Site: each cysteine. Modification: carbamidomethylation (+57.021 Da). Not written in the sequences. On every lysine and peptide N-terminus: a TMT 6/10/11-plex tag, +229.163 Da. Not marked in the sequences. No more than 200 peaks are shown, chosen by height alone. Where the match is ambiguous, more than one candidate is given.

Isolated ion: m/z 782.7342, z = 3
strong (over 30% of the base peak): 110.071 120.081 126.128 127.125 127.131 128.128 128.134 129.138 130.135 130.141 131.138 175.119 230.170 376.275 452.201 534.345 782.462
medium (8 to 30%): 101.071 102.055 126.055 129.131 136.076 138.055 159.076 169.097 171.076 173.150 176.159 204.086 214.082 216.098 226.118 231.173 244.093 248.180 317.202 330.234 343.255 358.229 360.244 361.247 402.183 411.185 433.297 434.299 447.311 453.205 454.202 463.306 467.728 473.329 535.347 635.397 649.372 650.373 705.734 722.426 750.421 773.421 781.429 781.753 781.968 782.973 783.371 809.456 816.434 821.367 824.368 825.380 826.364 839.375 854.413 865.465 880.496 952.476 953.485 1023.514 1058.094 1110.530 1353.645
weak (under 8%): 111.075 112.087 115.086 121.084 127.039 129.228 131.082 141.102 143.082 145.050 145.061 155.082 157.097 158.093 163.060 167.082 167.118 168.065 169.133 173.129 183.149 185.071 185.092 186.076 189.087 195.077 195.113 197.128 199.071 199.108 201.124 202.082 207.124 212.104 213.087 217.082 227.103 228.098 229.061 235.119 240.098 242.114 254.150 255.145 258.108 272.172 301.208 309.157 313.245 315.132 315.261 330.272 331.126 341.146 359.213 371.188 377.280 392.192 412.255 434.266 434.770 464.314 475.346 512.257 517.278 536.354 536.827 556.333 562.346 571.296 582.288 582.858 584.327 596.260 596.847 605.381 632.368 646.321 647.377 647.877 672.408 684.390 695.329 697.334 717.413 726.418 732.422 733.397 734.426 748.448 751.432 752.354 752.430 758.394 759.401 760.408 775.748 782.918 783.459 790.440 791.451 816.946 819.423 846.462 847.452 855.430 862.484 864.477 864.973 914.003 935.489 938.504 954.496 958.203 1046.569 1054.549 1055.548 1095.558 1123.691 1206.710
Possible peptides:
* SCSSTSLASAGDIASSTSAK (confidence 99%)
Chemical formula: C89[13C]8H166N24[15N]2O38S
Theoretical neutral mass: 2345.1786 Da
Explained intensity: 43%
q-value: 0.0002
Measured neutral mass: 2345.181 Da
Order taken from the database: S3-T5, L7-S9, A10-I13
Fragment ions: 126.128 (tag reporter), 127.125 (tag reporter), 127.131 (tag reporter), 128.128 (tag reporter), 128.134 (tag reporter), 129.131 (tag reporter), 129.138 (tag reporter), 130.135 (tag reporter), 130.141 (tag reporter), 131.138 (tag reporter), 230.170 (cleaved tag), 231.173 (cleaved tag M+1), 317.202 (b1), 376.275 (y1), 377.280 (y1 M+1), 447.311 (y2), 534.345 (y3), 535.347 (y3 M+1), 536.354 (y3 M+2), 635.397 (y4), 722.426 (y5), 752.354 (b5), 809.456 (y6), 821.367 (b6-H2O), 839.375 (b6), 862.484 (y7-H2O), 880.496 (y7), 935.489 (y18²⁺), 1110.530 (b9)

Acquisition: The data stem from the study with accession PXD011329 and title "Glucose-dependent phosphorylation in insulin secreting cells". The sample is from Rattus norvegicus. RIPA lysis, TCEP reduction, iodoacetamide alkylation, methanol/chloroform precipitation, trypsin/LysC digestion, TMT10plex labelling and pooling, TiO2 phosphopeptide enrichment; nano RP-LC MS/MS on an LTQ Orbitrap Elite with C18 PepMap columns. Conditions of this sample: strain: INS-1E; material: cell lysate; medium: Krebs-Ringer bicarbonate HEPES buffer; extract: TiO2 phosphopeptide-enriched; multiplexed conditions: high glucose 16.7 mM and low glucose 2.5 mM at 5, 30 and 60 min. Protease used: trypsin. Spectrometer: LTQ Orbitrap Elite.